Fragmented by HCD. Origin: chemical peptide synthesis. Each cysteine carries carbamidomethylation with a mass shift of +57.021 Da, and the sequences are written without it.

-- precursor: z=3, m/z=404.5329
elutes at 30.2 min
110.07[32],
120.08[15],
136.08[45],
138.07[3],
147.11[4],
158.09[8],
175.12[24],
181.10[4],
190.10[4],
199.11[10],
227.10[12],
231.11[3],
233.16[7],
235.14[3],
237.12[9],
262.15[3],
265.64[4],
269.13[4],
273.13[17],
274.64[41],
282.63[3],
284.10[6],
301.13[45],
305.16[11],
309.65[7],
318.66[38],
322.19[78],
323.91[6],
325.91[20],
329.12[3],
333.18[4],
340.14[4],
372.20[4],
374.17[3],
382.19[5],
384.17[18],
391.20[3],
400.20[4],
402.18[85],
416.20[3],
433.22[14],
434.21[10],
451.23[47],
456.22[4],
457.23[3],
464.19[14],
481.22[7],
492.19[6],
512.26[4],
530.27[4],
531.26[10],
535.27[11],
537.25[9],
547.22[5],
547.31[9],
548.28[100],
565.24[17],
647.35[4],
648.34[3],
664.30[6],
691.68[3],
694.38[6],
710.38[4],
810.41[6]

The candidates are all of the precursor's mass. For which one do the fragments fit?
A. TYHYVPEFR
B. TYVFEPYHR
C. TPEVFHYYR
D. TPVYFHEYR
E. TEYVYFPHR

Choice A (TYHYVPEFR).

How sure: almost certain, 99%
Fragment matches: 548.28 = y_4 | 402.18 = b_3 | 322.19 = y_2 | 451.23 = y_3 | 136.08 = immonium Y | 301.13 = int. YH | 274.64 = y_4 2+ | 110.07 = immonium H | 175.12 = y_1 | 384.17 = b_3-H2O | 565.24 = b_4 | 273.13 = int. YH-CO | 120.08 = immonium F | 464.19 = int. YHY | 433.22 = y_3-H2O | 227.10 = int. PE | 305.16 = y_2-NH3 | 199.11 = int. PE-CO | 531.26 = y_4-NH3 | 537.25 = a_4 | 237.12 = a_2 | 158.09 = y_1-NH3 | 810.41 = y_6 | 664.30 = b_5 | 547.22 = b_4-H2O | 265.64 = y_4-H2O 2+ | 530.27 = y_4-H2O | 647.35 = y_5 | 400.20 = int. HYV | 374.17 = int. PEF